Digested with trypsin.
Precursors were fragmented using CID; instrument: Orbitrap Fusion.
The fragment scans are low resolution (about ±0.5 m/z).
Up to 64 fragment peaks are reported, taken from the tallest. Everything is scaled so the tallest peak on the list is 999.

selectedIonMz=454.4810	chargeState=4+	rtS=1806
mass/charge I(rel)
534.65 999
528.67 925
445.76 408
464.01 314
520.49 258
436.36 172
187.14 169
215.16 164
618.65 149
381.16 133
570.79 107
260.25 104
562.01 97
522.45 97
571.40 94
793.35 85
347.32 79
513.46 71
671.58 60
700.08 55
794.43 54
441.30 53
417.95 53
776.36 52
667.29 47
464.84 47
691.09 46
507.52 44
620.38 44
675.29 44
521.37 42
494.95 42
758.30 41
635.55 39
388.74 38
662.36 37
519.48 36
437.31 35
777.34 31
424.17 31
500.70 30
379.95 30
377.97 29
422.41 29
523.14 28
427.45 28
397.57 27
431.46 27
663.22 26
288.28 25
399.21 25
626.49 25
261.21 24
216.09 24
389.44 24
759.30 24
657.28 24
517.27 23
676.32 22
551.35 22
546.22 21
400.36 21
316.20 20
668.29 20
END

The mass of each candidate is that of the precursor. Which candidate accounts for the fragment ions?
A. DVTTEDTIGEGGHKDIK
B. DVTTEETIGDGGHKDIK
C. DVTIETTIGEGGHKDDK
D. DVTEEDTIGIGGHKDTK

Choose B, DVTTEETIGDGGHKDIK. The counts of b and y ions that match are 12 for A, 19 for B, 6 for C and 7 for D.

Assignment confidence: 0.99
Interpreted peaks:
187.14  a2
215.16  b2
260.25  y2
316.20  b3
381.16  y11 3+
436.36  b8-H2O 2+
464.01  y9 2+
520.49  y10 2+
522.45  b10-H2O 2+
534.65  y15 3+
546.22  b5
570.79  y11 2+
675.29  b6
676.32  b6 isotope
776.36  b7
777.34  b7 isotope